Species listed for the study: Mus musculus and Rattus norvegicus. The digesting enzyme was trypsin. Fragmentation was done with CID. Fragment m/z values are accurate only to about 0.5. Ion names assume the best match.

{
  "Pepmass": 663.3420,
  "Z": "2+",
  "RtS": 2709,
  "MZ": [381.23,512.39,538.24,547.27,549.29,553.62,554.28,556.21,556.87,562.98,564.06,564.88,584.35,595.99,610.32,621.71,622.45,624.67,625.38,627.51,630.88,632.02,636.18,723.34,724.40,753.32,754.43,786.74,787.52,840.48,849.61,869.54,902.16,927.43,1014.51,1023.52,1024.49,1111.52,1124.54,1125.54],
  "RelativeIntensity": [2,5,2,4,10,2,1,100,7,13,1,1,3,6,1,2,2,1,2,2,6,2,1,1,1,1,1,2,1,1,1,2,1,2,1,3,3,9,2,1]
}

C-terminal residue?
Lysine, symbol K.

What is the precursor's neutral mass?
From (m/z − 1.00728) × 2 we get 1324.669 Da.

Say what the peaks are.
y10 1111.52
y10²⁺ 556.21
y10-H2O²⁺ 547.27

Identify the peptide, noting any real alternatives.
TLPSSSC[Carbamidomethyl]LVAYK (secure, 99%)

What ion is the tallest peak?
mz=556.21; ion=y10²⁺; description=the last 10 residues (PSSSCLVAYK), charge 2+

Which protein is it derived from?
Disks large-associated protein 4 (Dlgap4, B1AZP2, Mus musculus), residues 547 to 558 (shared; other genes: 1).